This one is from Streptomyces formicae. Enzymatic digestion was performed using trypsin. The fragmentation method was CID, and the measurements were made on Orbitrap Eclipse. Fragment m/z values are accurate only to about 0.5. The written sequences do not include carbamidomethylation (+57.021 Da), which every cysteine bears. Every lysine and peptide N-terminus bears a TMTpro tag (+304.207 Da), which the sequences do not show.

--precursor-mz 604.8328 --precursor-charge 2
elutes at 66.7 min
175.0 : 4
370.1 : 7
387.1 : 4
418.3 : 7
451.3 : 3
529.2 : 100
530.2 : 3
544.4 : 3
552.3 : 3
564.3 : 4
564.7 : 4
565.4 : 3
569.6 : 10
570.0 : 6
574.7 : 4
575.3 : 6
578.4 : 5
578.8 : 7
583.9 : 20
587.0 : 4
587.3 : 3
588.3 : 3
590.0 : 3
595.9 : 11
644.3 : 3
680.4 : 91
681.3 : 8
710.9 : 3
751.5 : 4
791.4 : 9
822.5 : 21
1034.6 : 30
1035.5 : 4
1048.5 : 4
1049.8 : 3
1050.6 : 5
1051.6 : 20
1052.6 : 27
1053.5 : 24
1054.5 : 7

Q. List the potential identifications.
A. LFDAAPDR (confident)

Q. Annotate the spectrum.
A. 175.0 = y1, 529.2 = y5, 644.3 = y6, 791.4 = y7, 418.3 = b1, 565.4 = b2, 680.4 = b3, 751.5 = b4, 822.5 = b5, 1034.6 = b7, 595.9 = precursor-H2O(2+), 530.2 = y5 M+1, 681.3 = b3 M+1, 1035.5 = b7 M+1

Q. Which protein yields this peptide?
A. D-alanyl-D-alanine carboxypeptidase (KY5_7901, A0A291QMI9), residues 258 to 265.

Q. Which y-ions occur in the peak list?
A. y1, y5, y6 and y7.